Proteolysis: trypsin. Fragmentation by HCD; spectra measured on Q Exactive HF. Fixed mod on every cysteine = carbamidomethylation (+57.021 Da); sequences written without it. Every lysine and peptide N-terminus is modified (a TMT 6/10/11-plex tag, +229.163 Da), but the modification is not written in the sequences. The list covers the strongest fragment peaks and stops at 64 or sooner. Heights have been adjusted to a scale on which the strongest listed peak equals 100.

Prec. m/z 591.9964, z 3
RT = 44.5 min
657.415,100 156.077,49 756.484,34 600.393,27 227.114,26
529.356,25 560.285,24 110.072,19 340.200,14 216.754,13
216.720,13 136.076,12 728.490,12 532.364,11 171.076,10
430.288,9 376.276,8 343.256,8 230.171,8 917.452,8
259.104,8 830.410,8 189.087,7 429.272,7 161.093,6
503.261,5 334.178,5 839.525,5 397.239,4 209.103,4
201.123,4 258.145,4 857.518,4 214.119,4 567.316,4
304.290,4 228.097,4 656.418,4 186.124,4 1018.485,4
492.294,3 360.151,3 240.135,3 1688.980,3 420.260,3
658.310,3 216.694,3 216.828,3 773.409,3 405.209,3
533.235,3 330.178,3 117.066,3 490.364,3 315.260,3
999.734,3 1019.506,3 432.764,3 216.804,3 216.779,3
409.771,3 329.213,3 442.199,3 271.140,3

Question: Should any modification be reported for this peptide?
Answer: Modifications to report: none.

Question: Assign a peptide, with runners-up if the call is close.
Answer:
* ISVAGVTSGNVGYLAH - firm

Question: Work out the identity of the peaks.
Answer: 156.077 is y1 +H, 227.114 is y2 +A, 340.200 is y3 +L, 503.261 is y4 +Y, 560.285 is y5 +G, 330.178 is y6^2 +V, 830.410 is y8 +GN, 917.452 is y9 +S, 1018.485 is y10 +T, 343.256 is b1 +I, 430.288 is b2 +S, 529.356 is b3 +V, 600.393 is b4 +A, 657.415 is b5 +G, 756.484 is b6 +V, 209.103 is y2-H2O, 839.525 is b7-H2O, 315.260 is a1, 728.490 is a6, 161.093 is internal TS-CO, 171.076 is internal TS-H2O, 186.124 is internal NV-CO, 189.087 is internal TS, 201.123 is internal VT, 214.119 is internal NV, 240.135 is internal SVA-H2O, 258.145 is internal SVA, 259.104 is internal SGN, 271.140 is internal GNV, 334.178 is internal GYL, 360.151 is internal TSGN, 110.072 is H immonium, 136.076 is Y immonium, 230.171 is tag ion

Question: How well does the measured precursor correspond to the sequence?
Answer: The error is +2.8 ppm, given a calculated m/z of 591.9947.

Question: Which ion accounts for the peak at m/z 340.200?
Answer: The ion at m/z 340.200 is y3, corresponding to the last 3 residues (LAH), charge 1+.